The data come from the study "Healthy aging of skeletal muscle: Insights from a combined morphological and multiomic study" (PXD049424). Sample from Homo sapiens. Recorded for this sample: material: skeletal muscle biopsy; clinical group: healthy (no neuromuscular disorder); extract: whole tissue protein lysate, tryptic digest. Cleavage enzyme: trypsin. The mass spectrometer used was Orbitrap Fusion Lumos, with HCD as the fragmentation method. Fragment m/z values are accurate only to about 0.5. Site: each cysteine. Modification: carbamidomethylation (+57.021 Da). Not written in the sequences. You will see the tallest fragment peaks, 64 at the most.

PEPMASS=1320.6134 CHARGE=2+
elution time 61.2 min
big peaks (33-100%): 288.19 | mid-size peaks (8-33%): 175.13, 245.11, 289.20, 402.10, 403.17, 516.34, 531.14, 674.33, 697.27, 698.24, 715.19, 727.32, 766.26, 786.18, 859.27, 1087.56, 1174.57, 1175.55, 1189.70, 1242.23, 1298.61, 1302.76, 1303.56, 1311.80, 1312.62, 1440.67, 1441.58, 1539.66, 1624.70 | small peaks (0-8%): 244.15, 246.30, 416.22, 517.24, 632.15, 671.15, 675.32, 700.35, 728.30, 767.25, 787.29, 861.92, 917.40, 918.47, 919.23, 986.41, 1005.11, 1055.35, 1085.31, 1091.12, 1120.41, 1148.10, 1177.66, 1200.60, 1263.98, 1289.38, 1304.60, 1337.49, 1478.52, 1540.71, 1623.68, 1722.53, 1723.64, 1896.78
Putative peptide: FDSCSFDLEVHESTGTTPNIDIR
ID confidence: fairly high, 90%
Chemical formula: C112H170N30O42S
Theoretical neutral mass: 2639.1810 Da
Explained intensity: 53%
Source protein: Myosin-binding protein C, slow-type (MYBPC1, Q00872)
Protein's organism: Homo sapiens
Order taken from the database: F1-D2, S3-D7, L8-E9, G15-T17, P18-N19
Peak annotations:
mz,ion
175.13,y1
245.11,b2-H2O
288.19,y2
403.17,y3
516.34,y4
727.32,y6
728.30,y6 13C
859.27,b7
986.41,y9
1087.56,y10
1174.57,y11
1175.55,y11 13C
1189.70,y21++
1200.60,b10
1303.56,y12
1304.60,y12 13C
1311.80,precursor-H2O++
1337.49,b11
1440.67,y13
1441.58,y13 13C
1539.66,y14
1540.71,y14 13C